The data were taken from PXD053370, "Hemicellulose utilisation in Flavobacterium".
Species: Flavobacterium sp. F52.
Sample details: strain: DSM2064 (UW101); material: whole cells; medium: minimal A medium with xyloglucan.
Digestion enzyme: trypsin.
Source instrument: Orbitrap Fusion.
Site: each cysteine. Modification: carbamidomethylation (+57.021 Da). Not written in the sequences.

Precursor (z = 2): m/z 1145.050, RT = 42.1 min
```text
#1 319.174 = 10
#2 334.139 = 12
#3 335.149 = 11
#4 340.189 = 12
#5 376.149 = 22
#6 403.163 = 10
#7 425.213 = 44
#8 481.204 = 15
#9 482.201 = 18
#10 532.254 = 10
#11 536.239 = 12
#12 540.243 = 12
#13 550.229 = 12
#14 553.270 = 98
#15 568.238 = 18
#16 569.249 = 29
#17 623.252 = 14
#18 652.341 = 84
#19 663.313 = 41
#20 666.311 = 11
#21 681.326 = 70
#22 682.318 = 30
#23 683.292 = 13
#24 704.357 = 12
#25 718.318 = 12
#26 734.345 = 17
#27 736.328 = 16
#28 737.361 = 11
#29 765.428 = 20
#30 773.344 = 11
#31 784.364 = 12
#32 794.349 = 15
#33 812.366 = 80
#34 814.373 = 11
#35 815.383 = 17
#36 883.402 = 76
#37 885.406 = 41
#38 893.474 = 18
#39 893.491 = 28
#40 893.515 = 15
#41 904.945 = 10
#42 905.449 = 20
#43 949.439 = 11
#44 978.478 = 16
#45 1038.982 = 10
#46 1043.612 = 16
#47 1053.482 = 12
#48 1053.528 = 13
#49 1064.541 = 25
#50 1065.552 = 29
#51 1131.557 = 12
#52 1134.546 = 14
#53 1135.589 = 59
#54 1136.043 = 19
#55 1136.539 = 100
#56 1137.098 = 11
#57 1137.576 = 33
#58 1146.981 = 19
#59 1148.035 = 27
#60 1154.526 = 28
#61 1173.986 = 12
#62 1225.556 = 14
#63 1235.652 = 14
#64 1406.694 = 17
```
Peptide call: AFDFSLMAN[Deamidated]GVAGNQIVQSYR
Confidence: 80%
Also possible: none of these, 20%
Measured neutral mass: 2288.085 Da
Peaks accounted for: {"1136.539": "parent-NH3^2+", "553.270": "y(4)", "652.341": "y(5)", "812.366": "b(7)", "883.402": "b(8)", "681.326": "b(6)", "1135.589": "y(10)", "425.213": "y(3)", "663.313": "b(6)-H2O", "1065.552": "y(9) M+1", "893.491": "y(7)", "1154.526": "b(11)", "1064.541": "y(9)", "905.449": "y(17)^2+ M+1", "765.428": "y(6)", "1136.043": "parent-H2O^2+", "568.238": "b(5)", "1406.694": "y(13)", "978.478": "y(18)^2+", "481.204": "b(4)", "794.349": "b(7)-H2O", "1225.556": "b(12)", "550.229": "b(5)-H2O", "784.364": "a(7)", "536.239": "y(4)-NH3", "334.139": "b(3)", "540.243": "a(5)", "904.945": "y(17)^2+"}